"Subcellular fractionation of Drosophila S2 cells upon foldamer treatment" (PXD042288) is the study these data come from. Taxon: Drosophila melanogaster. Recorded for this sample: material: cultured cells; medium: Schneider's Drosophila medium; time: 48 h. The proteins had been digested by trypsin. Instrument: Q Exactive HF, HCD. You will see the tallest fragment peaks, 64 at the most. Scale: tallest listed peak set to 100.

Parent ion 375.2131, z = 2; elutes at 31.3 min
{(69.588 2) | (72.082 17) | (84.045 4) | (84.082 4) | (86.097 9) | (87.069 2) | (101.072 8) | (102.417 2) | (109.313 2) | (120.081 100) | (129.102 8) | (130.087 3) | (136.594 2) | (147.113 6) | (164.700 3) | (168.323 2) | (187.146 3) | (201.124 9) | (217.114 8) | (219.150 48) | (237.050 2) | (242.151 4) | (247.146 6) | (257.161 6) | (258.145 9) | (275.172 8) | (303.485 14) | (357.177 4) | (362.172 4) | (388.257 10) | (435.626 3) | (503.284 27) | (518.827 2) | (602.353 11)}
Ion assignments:
* 120.081 = immonium F
* 219.150 = a2
* 503.284 = y5
* 72.082 = immonium V
* 388.257 = y4
* 86.097 = immonium L/I
* 129.102 = y1-H2O
* 147.113 = y1
* 247.146 = b2
* 357.177 = int. DALG
* 362.172 = b3
* 242.151 = int. ALG
* 84.082 = immonium K-NH3
* 130.087 = y1-NH3
Call: VFDALGK
ID confidence: moderate